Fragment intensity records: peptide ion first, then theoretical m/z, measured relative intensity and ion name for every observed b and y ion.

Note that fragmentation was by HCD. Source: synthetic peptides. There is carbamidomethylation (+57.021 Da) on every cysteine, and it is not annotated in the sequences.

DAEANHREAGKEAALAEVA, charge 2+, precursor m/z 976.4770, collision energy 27
187.071=2 b2,
189.123=1 y2,
316.114=3 b3,
387.151=3 b4,
573.324=2 y6,
638.253=3 b6,
690.319=7 b13^2,
725.837=18 b14^2,
782.379=46 b15^2,
794.354=4 b7,
817.898=51 b16^2,
818.924=12 y16^2,
882.419=93 b17^2,
918.964=15 y18^2,
931.953=100 b18^2,
994.434=6 b9,
1179.550=6 b11,
1308.593=3 b12

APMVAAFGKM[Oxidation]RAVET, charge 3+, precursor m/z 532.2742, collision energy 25
120.066=17 y1,
169.097=22 b2,
249.108=1 y2,
300.138=7 b3,
348.177=2 y3,
399.206=7 b4,
454.237=1 y8^2,
470.243=3 b5,
527.771=4 y9^2,
541.280=2 b6,
563.290=8 y10^2,
588.804=4 b11^2,
598.808=41 y11^2,
624.323=2 b12^2,
648.342=50 y12^2,
673.857=3 b13^2,
713.863=100 y13^2,
722.350=2 y6,
738.379=8 b14^2,
762.389=25 y14^2,
907.467=2 y8

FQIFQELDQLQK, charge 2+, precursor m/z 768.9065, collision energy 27
147.113=6 y1,
275.171=6 y2,
276.134=100 b2,
388.255=5 y3,
389.218=28 b3,
501.267=2 y8^2,
516.314=8 y4,
536.287=4 b4,
574.801=2 y9^2,
631.341=15 y5,
631.343=15 y10^2,
664.345=2 b5,
695.372=1 y11^2,
744.425=12 y6,
793.388=3 b6,
873.468=18 y7,
906.472=1 b7,
1001.526=18 y8,
1021.499=1 b8,
1148.595=48 y9,
1261.679=37 y10,
1390.700=1 b11

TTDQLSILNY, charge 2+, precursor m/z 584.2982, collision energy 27
182.081=100 y1,
203.103=10 b2,
296.124=55 y2,
409.208=16 y3,
446.188=18 b4,
559.272=24 b5,
609.324=7 y5,
646.304=20 b6